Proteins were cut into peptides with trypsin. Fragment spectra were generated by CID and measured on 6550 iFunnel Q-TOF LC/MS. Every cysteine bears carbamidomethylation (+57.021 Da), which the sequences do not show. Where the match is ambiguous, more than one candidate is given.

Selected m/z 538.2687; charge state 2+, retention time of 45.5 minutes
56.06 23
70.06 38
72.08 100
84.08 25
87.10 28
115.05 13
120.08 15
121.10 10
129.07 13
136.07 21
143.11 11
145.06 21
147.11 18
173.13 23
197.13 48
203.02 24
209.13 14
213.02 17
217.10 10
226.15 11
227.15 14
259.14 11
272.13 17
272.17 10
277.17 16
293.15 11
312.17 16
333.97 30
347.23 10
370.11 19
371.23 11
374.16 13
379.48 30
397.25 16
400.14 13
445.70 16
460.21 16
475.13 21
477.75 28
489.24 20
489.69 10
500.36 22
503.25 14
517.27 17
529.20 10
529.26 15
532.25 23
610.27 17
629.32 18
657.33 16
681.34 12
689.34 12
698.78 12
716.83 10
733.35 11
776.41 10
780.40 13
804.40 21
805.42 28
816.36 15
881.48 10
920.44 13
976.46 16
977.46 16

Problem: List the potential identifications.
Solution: VGDFEMHLK, probability 95%

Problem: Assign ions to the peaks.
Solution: imm V (72.08) | imm K-NH3 (84.08) | imm F (120.08) | y1 (147.11) | b3 (272.13) | y3 (397.25) | y7++ (460.21) | precursor-H2O++ (529.26) | y5 (657.33) | y6 (804.40) | y8 (976.46) | y8 M+1 (977.46)

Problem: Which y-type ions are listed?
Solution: y1, y3, y5, y6, y7 and y8.

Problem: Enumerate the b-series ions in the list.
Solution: b3.

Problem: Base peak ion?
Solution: m/z 72.08 is due to imm V, that is, the immonium ion of valine.